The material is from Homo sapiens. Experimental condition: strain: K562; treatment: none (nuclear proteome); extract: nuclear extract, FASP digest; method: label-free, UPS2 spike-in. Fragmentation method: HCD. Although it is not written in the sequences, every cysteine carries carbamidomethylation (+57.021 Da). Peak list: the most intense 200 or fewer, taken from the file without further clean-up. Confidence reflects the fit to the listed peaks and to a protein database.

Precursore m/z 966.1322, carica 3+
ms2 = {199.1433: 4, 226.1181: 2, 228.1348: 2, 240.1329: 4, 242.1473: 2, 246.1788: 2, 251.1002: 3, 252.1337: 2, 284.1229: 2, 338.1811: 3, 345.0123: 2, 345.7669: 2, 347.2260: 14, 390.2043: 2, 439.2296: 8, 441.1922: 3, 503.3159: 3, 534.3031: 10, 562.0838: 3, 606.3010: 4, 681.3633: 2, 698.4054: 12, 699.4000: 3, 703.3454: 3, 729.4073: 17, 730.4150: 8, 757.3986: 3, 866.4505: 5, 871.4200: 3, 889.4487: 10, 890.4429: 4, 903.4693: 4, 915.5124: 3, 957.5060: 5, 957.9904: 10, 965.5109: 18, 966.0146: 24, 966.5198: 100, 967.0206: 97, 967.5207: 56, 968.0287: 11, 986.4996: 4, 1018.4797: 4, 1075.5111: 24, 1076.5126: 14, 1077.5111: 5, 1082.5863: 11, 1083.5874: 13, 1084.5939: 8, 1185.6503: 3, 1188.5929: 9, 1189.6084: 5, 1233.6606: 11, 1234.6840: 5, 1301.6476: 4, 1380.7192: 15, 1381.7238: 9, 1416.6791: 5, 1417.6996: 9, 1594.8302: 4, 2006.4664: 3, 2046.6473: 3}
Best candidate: VVIKEEPLDDYDYELGECPEGVTVK
Probability correct: 99%
Modifications: only the fixed ones | Chemical formula: C128H198N28O46S | Matched intensity: 22% | Species: Homo sapiens | Observed mass: 2895.375 Da | Residues the ladder does not order: I3-E6, P7-Y11, Y13-E14, P19-E20, G21-V22, V24-K25
Fragment matches: 1075.5111 [y10] | 729.4073 [y7] | 347.2260 [y3] | 1076.5126 [y10 13C] | 698.4054 [b6] | 889.4487 [y8] | 1188.5929 [y11] | 730.4150 [y7 13C] | 1077.5111 [y10 13C2] | 1416.6791 [b12] | 1301.6476 [b11] | 199.1433 [b2] | 1018.4797 [y9] | 503.3159 [y5] | 871.4200 [y8-H2O] | 441.1922 [PLDD internal] | 284.1229 [PEG internal] | 246.1788 [y2]